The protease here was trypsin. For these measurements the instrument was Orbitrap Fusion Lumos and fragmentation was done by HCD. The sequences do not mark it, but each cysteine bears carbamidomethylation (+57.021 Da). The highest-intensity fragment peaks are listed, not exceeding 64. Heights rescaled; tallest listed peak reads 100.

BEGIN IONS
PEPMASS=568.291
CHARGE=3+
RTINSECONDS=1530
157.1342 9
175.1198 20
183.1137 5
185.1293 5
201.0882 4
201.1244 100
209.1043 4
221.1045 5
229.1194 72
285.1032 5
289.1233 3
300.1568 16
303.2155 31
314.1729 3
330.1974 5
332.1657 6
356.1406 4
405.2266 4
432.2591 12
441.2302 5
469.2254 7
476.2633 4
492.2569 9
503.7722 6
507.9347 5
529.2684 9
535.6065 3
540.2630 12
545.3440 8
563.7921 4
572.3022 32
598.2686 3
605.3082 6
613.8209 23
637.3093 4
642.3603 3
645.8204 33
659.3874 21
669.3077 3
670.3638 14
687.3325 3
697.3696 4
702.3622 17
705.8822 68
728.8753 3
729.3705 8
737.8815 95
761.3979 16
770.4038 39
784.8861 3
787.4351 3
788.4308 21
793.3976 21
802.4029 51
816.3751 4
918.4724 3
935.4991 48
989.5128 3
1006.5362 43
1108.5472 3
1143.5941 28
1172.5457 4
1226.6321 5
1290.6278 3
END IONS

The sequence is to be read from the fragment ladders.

Neutral mass 1701.851 Da (precursor m/z 568.291, 3+).

The y ladder begins at 19.018 (water plus a proton) and is read from the C-terminus:
y1 175.1198: +156.1020 = R
y2 303.2155: +128.0957 = K
y3 432.2591: +129.0436 = E
y4 545.3440: +113.0849 = L/I
y5 659.3874: +114.0434 = N
y6 788.4308: +129.0434 = E
y7 935.4991: +147.0683 = F
y8 1006.5362: +71.0371 = A
y9 1143.5941: +137.0579 = H
y10 1290.6278: +147.0337 = M(+15.99)
Whole peptide (MH+) minus the last y ion: 412.23 = a gap, left open

The b ions, taken from the N-terminus, build up from a proton (1.007):
b2 229.1194: +228.1121 = a gap, perhaps D + L/I, or E + V, or M + P
b3 300.1568: +71.0374 = A

b 300.1568 plus y 1290.6278 differs from the neutral mass plus two protons by 113.08 = L/I

Result: [gap 228.1121]ALM(+15.99)HAFENLEKR, incomplete where a mass is shown. Mass does not tell L from I, so L stands for either.

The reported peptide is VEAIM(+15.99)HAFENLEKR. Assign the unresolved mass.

228.1121: VE, 228.111 by calculation
Its calculated mass is 1701.851 Da, and the precursor gives 1701.851.

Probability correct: 99%
Explained peaks:
201.1244 a2
737.8815 y12^2+
229.1194 b2
705.8822 y12-CH4SO^2+
802.4029 y13^2+
935.4991 y7
1006.5362 y8
770.4038 y13-CH4SO^2+
645.8204 y10^2+
572.3022 y9^2+
303.2155 y2
1143.5941 y9
613.8209 y10-CH4SO^2+
788.4308 y6
793.3976 y13-H2O^2+
659.3874 y5
175.1198 y1
702.3622 y11^2+
300.1568 b3
670.3638 y11-CH4SO^2+
432.2591 y3
492.2569 y12^3+
157.1342 int(AI-CO)
729.3705 y12-NH3^2+
545.3440 y4
469.2254 int(AIM(+15.99)H)
332.1657 int(AIM(+15.99))
503.7722 y8^2+
185.1293 int(AI)
285.1032 int(M(+15.99)H)
330.1974 y5^2+
1226.6321 y10-CH4SO
356.1406 int(M(+15.99)HA)
563.7921 y9-NH3^2+
201.0882 int(EA)
637.3093 y10-NH3^2+
209.1043 int(HA)
314.1729 int(EAI)
642.3603 y5-NH3
1290.6278 y10
989.5128 y8-NH3
728.8753 y12-H2O^2+
918.4724 y7-NH3